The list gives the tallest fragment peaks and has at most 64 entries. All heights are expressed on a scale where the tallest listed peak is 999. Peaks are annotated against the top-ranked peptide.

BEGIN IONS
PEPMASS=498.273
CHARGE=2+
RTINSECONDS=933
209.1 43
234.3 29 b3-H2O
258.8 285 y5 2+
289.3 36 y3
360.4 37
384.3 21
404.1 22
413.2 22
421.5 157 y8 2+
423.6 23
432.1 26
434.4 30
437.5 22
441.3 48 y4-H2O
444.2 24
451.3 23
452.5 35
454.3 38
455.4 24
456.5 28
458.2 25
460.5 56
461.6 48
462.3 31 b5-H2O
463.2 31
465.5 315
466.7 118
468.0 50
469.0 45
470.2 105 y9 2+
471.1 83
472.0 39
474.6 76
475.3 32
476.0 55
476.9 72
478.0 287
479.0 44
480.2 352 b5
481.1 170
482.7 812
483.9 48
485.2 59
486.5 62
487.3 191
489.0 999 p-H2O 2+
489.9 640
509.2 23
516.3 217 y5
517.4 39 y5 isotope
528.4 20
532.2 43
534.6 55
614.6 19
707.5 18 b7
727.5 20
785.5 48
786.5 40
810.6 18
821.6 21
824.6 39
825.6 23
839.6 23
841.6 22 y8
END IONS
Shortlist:
  GPPLDGR[+14.0157]GGR (prob. 0.95)
Modified residues: methylation on R7
Monoisotopic mass: 994.5308 Da
Explained intensity: 36%
Cleavages seen: 4 of 9
From protein: Cleavage stimulation factor subunit 2 (CSTF2, P33240)
Protein positions: 396-405
Observed mass: 994.531 Da
Stretches of unproven order: P3-D5, G6-R7, G8-R10

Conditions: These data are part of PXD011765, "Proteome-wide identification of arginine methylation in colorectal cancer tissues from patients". The sample under study is from Homo sapiens. The sample: material: colon tumour tissue, pooled from 10 patients; clinical group: colorectal cancer stage II and III. The protease used was trypsin. The peptide ions were fragmented by CID; the mass spectrometer was LTQ Orbitrap Velos. Fragments were measured at unit resolution, so match them within 0.5 m/z.